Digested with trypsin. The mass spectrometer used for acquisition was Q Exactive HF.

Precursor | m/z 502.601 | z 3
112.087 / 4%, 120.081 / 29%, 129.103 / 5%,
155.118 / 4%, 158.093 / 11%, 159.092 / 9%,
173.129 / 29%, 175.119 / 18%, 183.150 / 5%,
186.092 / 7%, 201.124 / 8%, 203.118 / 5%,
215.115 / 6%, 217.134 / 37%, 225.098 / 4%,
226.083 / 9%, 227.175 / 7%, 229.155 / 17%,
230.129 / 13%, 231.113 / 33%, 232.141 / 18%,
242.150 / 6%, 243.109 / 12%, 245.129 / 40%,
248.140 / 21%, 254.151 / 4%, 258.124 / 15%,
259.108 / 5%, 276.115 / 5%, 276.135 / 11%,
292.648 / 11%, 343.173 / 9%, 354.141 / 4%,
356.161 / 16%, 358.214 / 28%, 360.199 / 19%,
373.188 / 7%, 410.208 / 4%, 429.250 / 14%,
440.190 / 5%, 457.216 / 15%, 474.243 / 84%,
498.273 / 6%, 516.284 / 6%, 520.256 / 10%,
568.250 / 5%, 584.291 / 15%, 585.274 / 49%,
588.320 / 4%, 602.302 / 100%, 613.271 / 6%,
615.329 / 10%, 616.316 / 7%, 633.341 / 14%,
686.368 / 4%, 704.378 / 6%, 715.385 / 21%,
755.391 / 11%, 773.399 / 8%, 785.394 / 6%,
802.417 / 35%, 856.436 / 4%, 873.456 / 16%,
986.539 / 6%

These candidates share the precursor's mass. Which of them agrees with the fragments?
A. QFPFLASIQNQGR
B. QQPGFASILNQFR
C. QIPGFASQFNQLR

A, QFPFLASIQNQGR. Count the b and y ions that match: 14 for A, 1 for B and 3 for C.

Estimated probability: 0.99
Fragment ions:
* 112.087 = immonium R-NH3
* 120.081 = immonium F
* 158.093 = y1-NH3
* 173.129 = internal SI-CO
* 175.119 = y1
* 201.124 = internal SI
* 215.115 = y2-NH3
* 217.134 = internal FP-CO
* 232.141 = y2
* 242.150 = internal IQ
* 243.109 = internal QN
* 245.129 = internal FP
* 248.140 = a2
* 258.124 = b2-H2O
* 259.108 = b2-NH3
* 276.135 = b2
* 343.173 = y3-NH3
* 356.161 = b3-NH3
* 358.214 = internal PFL
* 360.199 = y3
* 373.188 = b3
* 429.250 = internal PFLA
* 457.216 = y4-NH3
* 474.243 = y4
* 516.284 = internal PFLAS
* 520.256 = b4
* 585.274 = y5-NH3
* 602.302 = y5
* 615.329 = b5-H2O
* 616.316 = b5-NH3
* 633.341 = b5
* 686.368 = b6-H2O
* 704.378 = b6
* 715.385 = y6
* 773.399 = b7-H2O
* 785.394 = y7-NH3
* 802.417 = y7
* 856.436 = y8-NH3
* 873.456 = y8
* 986.539 = y9